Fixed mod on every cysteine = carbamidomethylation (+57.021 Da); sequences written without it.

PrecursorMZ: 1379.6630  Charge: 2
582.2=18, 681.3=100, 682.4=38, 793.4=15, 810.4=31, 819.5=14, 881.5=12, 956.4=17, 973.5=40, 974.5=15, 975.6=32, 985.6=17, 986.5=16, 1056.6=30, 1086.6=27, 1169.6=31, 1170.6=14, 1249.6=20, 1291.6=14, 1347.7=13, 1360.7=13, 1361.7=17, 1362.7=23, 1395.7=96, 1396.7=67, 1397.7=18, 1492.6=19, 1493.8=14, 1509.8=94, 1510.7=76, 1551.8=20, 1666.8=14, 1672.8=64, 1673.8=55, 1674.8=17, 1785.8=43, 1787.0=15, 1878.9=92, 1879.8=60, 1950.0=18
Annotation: 985.6 y8; 1056.6 y9; 1169.6 y10; 1395.7 y12; 1509.8 y13; 1672.8 y14; 1785.8 y15; 582.2 b6; 681.3 b7; 810.4 b8; 973.5 b9; 1086.6 b10; 1249.6 b11; 1492.6 y13-NH3; 793.4 b8-NH3; 956.4 b9-NH3; 682.4 b7 iso1; 974.5 b9 iso1; 1170.6 y10 iso1; 1396.7 y12 iso1; 1493.8 y13-NH3 iso1; 1510.7 y13 iso1; 1673.8 y14 iso1; 1787.0 y15 iso1
What it could be:
#1 (-17.03)-QVEAGNVEYLYNPELATNQHINMK: 0.90
Formula: C121H184N32O40S
Mass error: +1.7 ppm
Explained intensity: 71%
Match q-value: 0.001
Observed mass: 2757.311 Da
Residues whose order the peaks leave open: Q1-N6, P13-E14, T17-K24

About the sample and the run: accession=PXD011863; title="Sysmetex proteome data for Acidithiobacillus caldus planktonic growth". The sample under study is from Acidithiobacillus caldus. Sample details: material: planktonic cells. Protease for the digest: trypsin. The data come from LTQ Orbitrap Elite. Fragments were measured at unit resolution, so match them within 0.5 m/z.